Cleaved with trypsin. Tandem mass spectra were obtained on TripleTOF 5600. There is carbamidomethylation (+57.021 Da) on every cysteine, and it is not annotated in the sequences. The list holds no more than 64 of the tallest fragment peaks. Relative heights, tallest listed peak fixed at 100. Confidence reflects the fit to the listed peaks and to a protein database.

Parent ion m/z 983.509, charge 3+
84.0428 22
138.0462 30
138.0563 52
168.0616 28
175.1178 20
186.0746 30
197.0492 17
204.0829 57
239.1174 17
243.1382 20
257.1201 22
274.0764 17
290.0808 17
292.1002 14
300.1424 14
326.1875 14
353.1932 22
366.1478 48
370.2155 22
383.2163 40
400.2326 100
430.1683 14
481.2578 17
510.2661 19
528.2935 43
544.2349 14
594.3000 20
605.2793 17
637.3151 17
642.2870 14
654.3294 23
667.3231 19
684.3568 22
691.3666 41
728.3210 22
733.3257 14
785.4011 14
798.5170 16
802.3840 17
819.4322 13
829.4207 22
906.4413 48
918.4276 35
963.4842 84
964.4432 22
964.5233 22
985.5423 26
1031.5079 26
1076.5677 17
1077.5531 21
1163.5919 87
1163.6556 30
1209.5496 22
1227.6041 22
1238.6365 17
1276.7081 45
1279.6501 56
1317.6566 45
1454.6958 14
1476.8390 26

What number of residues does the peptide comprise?
25 residues in total.

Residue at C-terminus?
That is arginine (R).

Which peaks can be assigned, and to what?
[(400.2326, "y3"), (1163.5919, "y10"), (963.4842, "y8"), (906.4413, "y7"), (1276.7081, "y11"), (528.2935, "y4"), (691.3666, "y5"), (383.2163, "y3-NH3"), (1476.8390, "y13"), (684.3568, "b5"), (84.0428, "imm(E-H2O)"), (257.1201, "b2"), (353.1932, "b3-NH3"), (370.2155, "b3"), (1209.5496, "b10-NH3"), (1077.5531, "y9 13C"), (175.1178, "y1"), (667.3231, "b5-NH3"), (481.2578, "b4-NH3"), (802.3840, "y6-NH3"), (239.1174, "b2-H2O"), (1076.5677, "y9"), (1454.6958, "b12-H2O"), (819.4322, "y6")]

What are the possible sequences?
* QQIQWENNGQVFSLLSLGSQYQPQR, probability 99%

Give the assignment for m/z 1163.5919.
m/z: 1163.5919 | Ion: y10 | Description: the last 10 residues (SLGSQYQPQR), charge 1+

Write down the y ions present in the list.
y1, y3, y4, y5, y6, y7, y8, y9, y10, y11 and y13.

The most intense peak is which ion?
The identity of the m/z 400.2326 peak is y3: the last 3 residues (PQR), charge 1+.